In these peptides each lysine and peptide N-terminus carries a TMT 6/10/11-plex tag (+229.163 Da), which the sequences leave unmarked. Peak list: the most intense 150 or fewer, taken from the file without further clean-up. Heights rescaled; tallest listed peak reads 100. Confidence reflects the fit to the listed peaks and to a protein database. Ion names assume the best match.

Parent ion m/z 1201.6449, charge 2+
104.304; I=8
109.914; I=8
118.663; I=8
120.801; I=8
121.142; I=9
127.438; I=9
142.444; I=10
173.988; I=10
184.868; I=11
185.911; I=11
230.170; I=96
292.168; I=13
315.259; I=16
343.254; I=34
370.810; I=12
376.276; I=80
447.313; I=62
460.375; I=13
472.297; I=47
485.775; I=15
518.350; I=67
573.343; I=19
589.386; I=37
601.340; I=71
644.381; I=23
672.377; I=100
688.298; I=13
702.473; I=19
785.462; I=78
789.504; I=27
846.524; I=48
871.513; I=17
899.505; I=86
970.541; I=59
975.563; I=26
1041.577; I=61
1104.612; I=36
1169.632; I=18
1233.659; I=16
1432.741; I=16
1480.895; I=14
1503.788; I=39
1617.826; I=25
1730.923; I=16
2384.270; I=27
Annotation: y1+ +K 376.28 | y2+ +A 447.31 | y3+ +A 518.35 | y4+ +A 589.39 | y5+ +L 702.47 | y6+ +S 789.50 | y7+ +G 846.52 | y8+ +E 975.56 | y9+ +E 1104.61 | y10+ +E 1233.66 | y12+ +AQ 1432.74 | y13+ +A 1503.79 | y14+ +N 1617.83 | y15+ +L 1730.92 | b1+ +L 343.25 | b2+ +E 472.30 | b3+ +E 601.34 | b4+ +A 672.38 | b5+ +L 785.46 | b6+ +N 899.51 | b7+ +A 970.54 | b8+ +A 1041.58 | b9+ +Q 1169.63 | a1+ 315.26 | a3+ 573.34 | a4+ 644.38 | a6+ 871.51 | intact tag 230.17
Proposed peptide: LEEALNAAQEEEGSLAAAK
Conf.: 0.99
Modifications: only the fixed ones; Monoisotopic mass: 2401.2742 Da; Precursor error: +0.4 ppm; Matched intensity: 86%; Bonds covered: 18 of 18; Protein: Cingulin (CGN, A7YH32)

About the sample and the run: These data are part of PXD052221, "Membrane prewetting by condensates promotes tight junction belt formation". The origin of the sample is Canis lupus familiaris. Experimental condition: strain: MDCK-II. The digesting enzyme was trypsin. Tandem mass spectra were obtained on Orbitrap Fusion Lumos.